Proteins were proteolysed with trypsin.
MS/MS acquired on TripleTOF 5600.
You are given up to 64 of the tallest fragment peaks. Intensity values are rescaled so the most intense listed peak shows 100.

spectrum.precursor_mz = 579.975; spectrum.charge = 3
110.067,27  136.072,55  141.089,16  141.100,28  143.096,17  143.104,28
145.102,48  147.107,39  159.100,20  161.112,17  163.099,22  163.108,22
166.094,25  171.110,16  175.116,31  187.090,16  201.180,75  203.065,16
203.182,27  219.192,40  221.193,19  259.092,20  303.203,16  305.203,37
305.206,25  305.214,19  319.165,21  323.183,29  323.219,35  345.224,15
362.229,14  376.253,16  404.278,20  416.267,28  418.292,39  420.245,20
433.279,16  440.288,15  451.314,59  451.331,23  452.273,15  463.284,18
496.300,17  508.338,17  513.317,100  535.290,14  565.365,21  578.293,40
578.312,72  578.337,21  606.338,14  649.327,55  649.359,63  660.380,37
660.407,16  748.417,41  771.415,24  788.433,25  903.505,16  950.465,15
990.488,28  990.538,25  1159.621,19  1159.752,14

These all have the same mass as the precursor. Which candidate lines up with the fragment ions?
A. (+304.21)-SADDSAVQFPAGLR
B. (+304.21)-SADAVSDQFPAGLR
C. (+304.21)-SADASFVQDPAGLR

B

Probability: 99%
Explained peaks: 175.12 -> y1, 305.21 -> whole tag, 345.22 -> y3, 416.27 -> y4, 463.28 -> b2, 513.32 -> y5, 578.31 -> b3, 649.36 -> b4, 660.38 -> y6, 748.42 -> b5, 771.42 -> y7-NH3, 788.43 -> y7, 950.47 -> b7, 990.49 -> y9